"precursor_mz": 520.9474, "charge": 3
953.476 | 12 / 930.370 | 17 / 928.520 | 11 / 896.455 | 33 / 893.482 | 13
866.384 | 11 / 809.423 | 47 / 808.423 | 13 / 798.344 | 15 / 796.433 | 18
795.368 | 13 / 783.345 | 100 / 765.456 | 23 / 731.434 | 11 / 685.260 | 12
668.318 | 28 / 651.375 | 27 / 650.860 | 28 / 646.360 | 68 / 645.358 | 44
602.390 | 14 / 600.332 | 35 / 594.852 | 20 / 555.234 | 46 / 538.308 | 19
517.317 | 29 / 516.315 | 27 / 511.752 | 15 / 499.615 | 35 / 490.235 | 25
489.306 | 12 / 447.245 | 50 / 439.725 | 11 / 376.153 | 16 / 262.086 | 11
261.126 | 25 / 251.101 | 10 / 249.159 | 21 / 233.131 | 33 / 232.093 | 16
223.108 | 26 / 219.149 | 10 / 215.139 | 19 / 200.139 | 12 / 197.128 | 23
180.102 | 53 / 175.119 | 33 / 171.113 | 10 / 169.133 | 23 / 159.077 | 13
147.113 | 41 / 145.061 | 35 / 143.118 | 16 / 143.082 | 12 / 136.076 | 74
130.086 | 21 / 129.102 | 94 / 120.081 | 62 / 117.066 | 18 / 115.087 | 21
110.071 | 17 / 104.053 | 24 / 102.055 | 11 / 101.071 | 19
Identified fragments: 147.11 [y1]; 489.31 [y4]; 602.39 [y5]; 731.43 [y6]; 600.33 [y10(2+)]; 650.86 [y11(2+)]; 261.13 [b2]; 129.10 [y1-18]; 130.09 [y1-17]; 180.10 [y3-17(2+)]; 197.13 [b2-64]; 233.13 [a2]; 499.62 [precursor-64(3+)]; 101.07 [Imm-Q]; 102.06 [Imm-E]; 104.05 [Imm-M]
Best hit: M(ox)ITPQDKELLTQK
Assignment confidence: confident
Formula: C67H117N17O23S
Theoretical neutral mass: 1559.8229 Da
Precursor error: -1.6 ppm
Cleavages seen: 6 of 12
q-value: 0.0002
Precursor neutral mass: 1559.820 Da
Further peaks fit a co-eluting peptide: SGSYEEVLR/2 at m/z 520.26, with 145.06 [b2]; 175.12 [y1]; 232.09 [b3]; 516.32 [y4]; 645.36 [y5]; 808.42 [y6]

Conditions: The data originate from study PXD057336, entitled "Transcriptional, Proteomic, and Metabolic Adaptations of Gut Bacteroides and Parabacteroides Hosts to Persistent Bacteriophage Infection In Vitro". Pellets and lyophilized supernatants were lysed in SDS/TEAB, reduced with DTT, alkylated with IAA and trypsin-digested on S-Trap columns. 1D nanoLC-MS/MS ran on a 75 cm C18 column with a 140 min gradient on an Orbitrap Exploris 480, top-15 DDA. Protease: trypsin. MS2 spectra: HCD, acquired on Orbitrap Exploris 480.